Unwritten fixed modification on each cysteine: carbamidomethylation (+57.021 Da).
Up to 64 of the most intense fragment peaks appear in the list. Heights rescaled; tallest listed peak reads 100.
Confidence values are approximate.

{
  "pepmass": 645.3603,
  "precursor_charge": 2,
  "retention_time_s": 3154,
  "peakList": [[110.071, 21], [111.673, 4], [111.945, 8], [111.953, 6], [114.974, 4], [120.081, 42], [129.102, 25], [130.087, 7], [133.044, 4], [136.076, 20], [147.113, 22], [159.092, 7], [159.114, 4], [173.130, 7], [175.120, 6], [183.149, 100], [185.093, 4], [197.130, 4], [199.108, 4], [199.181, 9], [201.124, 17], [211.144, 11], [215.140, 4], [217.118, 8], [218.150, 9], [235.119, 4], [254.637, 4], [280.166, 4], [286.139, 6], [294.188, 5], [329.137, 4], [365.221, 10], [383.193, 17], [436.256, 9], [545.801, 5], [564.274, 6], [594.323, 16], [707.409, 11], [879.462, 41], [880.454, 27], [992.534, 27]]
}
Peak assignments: imm(F) (120.081), y1-H2O (129.102), y1-NH3 (130.087), y1 (147.113), a2 (173.130), int PI-CO (183.149), int SP (185.093), b2 (201.124), int PI (211.144), y2 (218.150), b3-H2O (280.166), int IGD (286.139), y3 (365.221), int PIGD (383.193), y4 (436.256), y6 (594.323), y7 (707.409), y9 (879.462), y10 (992.534)
Call: LSPIGDIGTAFAK (confidence 0.99)
Monoisotopic mass: 1288.7027 Da; Intensity explained: 70%; Backbone bonds with an ion: 9 of 12; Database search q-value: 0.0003; From protein: Uncharacterized protein (TPE_0884, S5ZTA8); Position in protein: 456-468; Neutral mass: 1288.706 Da

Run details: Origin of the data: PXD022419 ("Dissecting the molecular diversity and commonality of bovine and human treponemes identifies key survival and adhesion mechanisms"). Cell pellets lysed in SDS/DTT with heating and sonication, FASP digestion with trypsin, desalted; nanoLC on a 50 cm C18 column with a 90 min gradient; Q Exactive data-dependent top-10 HCD. Sample conditions: organism: Treponema pedis; material: cell pellet. Protease for the digest: trypsin. Analysis was carried out on Q Exactive.